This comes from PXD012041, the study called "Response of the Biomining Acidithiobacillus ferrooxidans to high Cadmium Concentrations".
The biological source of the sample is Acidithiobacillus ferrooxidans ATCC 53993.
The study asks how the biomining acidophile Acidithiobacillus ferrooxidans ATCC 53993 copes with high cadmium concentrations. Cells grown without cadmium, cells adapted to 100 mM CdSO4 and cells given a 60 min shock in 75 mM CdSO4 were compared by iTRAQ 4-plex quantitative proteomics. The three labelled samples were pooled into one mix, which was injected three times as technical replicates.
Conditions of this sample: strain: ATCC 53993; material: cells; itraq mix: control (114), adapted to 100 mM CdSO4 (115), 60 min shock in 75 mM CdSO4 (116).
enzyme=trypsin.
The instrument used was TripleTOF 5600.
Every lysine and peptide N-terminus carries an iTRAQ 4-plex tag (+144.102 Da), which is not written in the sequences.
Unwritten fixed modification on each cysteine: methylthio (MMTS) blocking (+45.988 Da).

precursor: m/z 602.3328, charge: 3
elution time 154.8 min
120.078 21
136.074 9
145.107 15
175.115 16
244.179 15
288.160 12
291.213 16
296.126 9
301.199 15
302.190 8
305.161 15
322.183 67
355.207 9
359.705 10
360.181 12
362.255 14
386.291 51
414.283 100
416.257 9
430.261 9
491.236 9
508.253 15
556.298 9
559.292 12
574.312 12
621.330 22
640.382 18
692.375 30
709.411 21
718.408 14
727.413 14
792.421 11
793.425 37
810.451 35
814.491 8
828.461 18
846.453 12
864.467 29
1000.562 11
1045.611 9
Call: VGIPESTIATALADFR
Est. probability: 99%
Modified residues: only the fixed ones
Molecular formula: C78[13C]3H133N20[15N]O25
Backbone bonds with an ion: 12 of 15
From protein: UDP-N-acetylmuramate--L-alanine ligase (murC, B5ELC2)
Position in protein: 297-312
Protein's organism: Acidithiobacillus ferrooxidans
Precursor neutral mass: 1803.977 Da
Ion assignments:
- 414.283: b3
- 322.183: y2
- 386.291: a3
- 793.425: y7
- 810.451: b7-H2O
- 692.375: y6
- 864.467: y8
- 621.330: y5
- 709.411: b6-H2O
- 120.078: immonium F
- 640.382: b5
- 828.461: b7
- 508.253: y4
- 301.199: b2
- 305.161: y2-NH3
- 244.179: b1
- 727.413: b6
- 574.312: y11-H2O 2+
- 846.453: y8-H2O